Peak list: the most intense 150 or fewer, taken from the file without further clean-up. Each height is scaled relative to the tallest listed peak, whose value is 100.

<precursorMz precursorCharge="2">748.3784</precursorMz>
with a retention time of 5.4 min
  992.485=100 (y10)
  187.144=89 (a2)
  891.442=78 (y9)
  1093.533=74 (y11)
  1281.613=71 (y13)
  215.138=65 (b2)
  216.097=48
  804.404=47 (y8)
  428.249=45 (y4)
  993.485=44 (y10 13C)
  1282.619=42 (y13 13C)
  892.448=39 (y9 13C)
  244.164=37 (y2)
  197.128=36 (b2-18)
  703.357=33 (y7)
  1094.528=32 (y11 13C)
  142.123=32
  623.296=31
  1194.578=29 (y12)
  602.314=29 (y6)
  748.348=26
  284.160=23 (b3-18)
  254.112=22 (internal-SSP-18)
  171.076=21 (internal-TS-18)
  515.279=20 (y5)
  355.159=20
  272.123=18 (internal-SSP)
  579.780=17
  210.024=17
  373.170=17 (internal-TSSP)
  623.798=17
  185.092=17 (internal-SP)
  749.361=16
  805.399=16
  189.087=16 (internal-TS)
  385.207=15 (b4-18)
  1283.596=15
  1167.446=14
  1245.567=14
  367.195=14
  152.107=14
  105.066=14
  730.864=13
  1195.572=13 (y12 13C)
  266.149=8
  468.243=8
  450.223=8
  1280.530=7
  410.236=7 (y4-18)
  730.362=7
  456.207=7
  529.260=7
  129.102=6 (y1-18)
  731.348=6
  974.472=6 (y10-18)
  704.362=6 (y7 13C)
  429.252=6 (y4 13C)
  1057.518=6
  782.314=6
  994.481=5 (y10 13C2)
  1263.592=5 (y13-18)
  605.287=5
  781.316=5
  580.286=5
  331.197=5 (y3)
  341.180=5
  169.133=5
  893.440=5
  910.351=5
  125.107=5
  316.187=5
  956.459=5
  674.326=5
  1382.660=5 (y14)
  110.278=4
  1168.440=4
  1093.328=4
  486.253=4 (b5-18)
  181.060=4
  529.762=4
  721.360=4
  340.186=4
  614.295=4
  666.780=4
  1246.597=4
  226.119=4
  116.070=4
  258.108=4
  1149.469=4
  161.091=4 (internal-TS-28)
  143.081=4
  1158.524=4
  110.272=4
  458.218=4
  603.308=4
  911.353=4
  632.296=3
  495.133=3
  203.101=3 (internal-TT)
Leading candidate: LTSTTTSTTSSPSPK
How sure: 99%
Modified residues: none; Formula: C61H106N16O27; Theoretical neutral mass: 1494.7413 Da; Precursor error: +0.6 ppm; Intensity explained: 67%; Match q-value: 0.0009; Observed mass: 1494.742 Da

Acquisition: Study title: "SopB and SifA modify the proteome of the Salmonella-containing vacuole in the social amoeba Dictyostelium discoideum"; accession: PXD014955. Species in the dataset: Dictyostelium discoideum and Salmonella enterica subsp. enterica serovar Typhimurium str. 14028S. Sample conditions: fraction: gel slice 3. Digested with trypsin. Note that the data were acquired on Q Exactive with HCD fragmentation.